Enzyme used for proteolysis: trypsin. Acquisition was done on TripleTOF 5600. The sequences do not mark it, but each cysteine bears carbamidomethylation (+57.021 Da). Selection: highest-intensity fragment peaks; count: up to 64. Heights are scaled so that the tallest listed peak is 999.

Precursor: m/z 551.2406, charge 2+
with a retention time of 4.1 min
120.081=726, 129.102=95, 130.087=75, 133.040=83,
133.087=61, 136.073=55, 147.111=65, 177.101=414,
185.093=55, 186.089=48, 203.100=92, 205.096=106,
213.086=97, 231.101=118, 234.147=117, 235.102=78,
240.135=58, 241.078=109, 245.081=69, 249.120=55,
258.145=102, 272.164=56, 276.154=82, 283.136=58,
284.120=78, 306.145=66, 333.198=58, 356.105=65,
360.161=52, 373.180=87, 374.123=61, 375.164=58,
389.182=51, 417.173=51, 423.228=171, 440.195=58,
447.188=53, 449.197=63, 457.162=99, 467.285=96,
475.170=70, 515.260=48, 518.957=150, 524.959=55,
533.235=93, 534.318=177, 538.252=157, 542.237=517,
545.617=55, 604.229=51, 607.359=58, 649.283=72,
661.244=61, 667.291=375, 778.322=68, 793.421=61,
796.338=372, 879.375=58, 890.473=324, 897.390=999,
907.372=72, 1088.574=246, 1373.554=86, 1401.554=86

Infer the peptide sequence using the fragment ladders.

The precursor appears at m/z 551.2406 with charge 2+; its neutral mass is 1100.467 Da.

For the y series, read from the C-terminus and start from water plus a proton (19.018):
y1 147.111: +128.093 = K
y2 276.154: +129.043 = E
y3 423.228: +147.074 = F
y4 538.252: +115.024 = D
y5 667.291: +129.039 = E
y6 796.338: +129.047 = E
y7 897.390: +101.052 = T
Final y -> MH+: 204.08 = a gap consistent with F + G

Start at 1.007 (a proton) and follow the b series from the N-terminus:
b2 205.096: +204.089 = a gap consistent with F + G
b3 306.145: +101.049 = T

Putting the steps together: (204.089 Da)TEEDFEK. This is not a full sequence.

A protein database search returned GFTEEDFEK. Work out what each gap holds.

Gap 204.089 -> GF (204.090)
The whole peptide comes to 1100.466 Da, against 1100.467 measured.

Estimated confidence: 99%
Ion assignments:
120.081  imm. F
129.102  y1-H2O
130.087  y1-NH3
147.111  y1
177.101  a2
205.096  b2
258.145  y2-H2O
276.154  y2
306.145  b3
417.173  b4-H2O
423.228  y3
440.195  y7-H2O(2+)
449.197  y7(2+)
475.170  internal-TEED
538.252  y4
542.237  p-H2O(2+)
649.283  y5-H2O
661.244  b6-H2O
667.291  y5
778.322  y6-H2O
796.338  y6
879.375  y7-H2O
897.390  y7